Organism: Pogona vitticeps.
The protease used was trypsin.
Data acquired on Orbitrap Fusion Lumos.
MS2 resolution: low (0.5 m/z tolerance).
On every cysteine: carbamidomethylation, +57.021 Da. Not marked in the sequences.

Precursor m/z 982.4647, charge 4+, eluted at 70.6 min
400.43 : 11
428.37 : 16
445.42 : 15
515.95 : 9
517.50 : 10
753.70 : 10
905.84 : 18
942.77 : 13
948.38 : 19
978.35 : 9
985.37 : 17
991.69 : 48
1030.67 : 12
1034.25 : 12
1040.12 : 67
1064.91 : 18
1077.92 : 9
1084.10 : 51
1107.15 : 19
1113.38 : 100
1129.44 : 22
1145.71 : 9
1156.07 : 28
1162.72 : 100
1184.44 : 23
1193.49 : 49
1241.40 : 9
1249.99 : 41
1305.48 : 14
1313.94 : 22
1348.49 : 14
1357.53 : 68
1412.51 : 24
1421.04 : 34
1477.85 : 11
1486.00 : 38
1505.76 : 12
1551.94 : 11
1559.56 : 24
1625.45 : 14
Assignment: GSSNVFSMFEQSQIQEFKEAFSCIDQNRDGIISK
Conf.: 0.90
Mods: only the fixed ones | Precursor mass error: +1.2 ppm | Bonds covered: 13 of 33 | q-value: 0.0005 | Protein match: Myosin regulatory light chain 2, atrial isoform (MYL7, A0A6J0UJ33) | Species: Pogona vitticeps | Measured neutral mass: 3925.830 Da
Annotated peaks: 1357.53 y23++; 1040.12 y26+++; 1193.49 y20++; 1249.99 y21++; 1486.00 y25++; 1421.04 y24++; 1559.56 y26++; 1412.51 b13-NH3 or y24-H2O++; 1313.94 y22++; 1064.91 y18++; 445.42 b5; 1030.67 y9; 1505.76 y13; 517.50 y5; 1145.71 y10; 515.95 y9++; 978.35 precursor-H2O++++